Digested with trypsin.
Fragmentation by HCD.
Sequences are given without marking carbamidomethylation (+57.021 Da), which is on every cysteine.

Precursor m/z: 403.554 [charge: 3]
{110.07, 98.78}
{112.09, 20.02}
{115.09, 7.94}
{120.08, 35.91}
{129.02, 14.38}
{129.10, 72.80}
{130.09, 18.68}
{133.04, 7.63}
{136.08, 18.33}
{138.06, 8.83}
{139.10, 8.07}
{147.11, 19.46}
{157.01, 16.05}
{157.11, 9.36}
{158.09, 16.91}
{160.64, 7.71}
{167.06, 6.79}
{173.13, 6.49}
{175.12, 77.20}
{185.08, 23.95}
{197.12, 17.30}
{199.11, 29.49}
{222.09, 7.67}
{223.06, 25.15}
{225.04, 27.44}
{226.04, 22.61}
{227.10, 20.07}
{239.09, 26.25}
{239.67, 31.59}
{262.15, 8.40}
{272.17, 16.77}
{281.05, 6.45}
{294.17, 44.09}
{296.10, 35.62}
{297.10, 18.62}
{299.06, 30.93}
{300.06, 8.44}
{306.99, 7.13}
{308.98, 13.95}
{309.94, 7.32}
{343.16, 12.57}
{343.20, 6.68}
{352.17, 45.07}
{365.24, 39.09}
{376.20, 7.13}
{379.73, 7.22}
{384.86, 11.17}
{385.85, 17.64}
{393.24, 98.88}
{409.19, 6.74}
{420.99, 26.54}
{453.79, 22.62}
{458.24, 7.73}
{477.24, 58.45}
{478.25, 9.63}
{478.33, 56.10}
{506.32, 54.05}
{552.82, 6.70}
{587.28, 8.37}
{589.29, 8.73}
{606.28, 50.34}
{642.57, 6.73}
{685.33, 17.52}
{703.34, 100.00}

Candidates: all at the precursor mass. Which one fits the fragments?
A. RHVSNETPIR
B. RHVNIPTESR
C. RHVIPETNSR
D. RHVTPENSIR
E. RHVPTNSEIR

C (RHVIPETNSR). Matched b and y ions per candidate: 4 for A, 6 for B, 11 for C, 4 for D and 4 for E.

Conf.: 99%
Peak annotations: 703.34: y6, 393.24: b3, 110.07: H immonium, 175.12: y1, 477.24: y4, 478.33: a4, 506.32: b4, 606.28: y5, 352.17: y6++, 294.17: b2, 365.24: a3, 199.11: int PE-CO, 227.10: int PE, 112.09: R-NH3 immonium, 685.33: y6-H2O, 197.12: b3++, 158.09: y1-NH3, 343.16: y6-H2O++, 157.11: y1-H2O, 262.15: y2, 376.20: y3